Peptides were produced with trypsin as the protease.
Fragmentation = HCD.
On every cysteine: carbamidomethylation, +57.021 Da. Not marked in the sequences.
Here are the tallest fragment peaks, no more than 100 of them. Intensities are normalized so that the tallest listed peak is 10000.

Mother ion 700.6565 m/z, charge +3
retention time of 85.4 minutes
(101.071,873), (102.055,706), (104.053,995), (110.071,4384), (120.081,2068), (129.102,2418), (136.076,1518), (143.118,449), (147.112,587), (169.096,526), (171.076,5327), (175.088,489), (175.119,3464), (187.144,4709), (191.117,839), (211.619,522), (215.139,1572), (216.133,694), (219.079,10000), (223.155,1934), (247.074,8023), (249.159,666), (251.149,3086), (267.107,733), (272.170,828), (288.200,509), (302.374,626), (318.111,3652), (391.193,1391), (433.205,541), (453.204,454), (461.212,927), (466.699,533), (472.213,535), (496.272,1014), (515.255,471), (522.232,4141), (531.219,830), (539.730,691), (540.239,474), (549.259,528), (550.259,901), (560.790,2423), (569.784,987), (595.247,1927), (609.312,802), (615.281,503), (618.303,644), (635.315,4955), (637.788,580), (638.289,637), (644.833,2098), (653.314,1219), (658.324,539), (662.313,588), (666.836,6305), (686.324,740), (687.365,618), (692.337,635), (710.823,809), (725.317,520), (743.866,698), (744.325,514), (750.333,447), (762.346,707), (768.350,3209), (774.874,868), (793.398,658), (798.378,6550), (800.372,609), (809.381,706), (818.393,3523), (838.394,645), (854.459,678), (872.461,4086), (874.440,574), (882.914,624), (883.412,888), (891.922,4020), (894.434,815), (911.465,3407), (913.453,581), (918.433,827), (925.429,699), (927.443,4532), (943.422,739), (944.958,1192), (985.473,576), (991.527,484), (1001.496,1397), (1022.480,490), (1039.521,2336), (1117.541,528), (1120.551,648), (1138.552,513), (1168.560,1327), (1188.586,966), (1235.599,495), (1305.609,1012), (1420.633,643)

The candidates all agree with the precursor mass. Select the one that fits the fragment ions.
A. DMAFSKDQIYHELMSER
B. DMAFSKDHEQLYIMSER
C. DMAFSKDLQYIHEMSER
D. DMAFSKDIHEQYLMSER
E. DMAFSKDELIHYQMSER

B

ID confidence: 0.99
Peak labels:
imm(Q)	101.071
imm(E)	102.055
imm(M)	104.053
imm(H)	110.071
imm(F)	120.081
imm(Y)	136.076
y(1)	175.119
SK internal	216.133
a(2)	219.079
b(2)	247.074
HE internal	267.107
b(3)	318.111
y(3)	391.193
IMSE internal	461.212
b(8)^2	466.699
y(4)	522.232
b(9)^2	531.219
b(10)^2	595.247
y(5)	635.315
y(10)^2	653.314
y(16)^3	662.313
y(11)^2	710.823
y(12)^2	774.874
y(6)	798.378
y(13)-18^2	809.381
y(13)^2	818.393
y(14)-18^2	882.914
y(14)-17^2	883.412
y(14)^2	891.922
y(7)-17	894.434
y(7)	911.465
y(15)-18^2	918.433
y(15)^2	927.443
y(8)	1039.521
y(9)	1168.560
y(10)	1305.609
y(11)	1420.633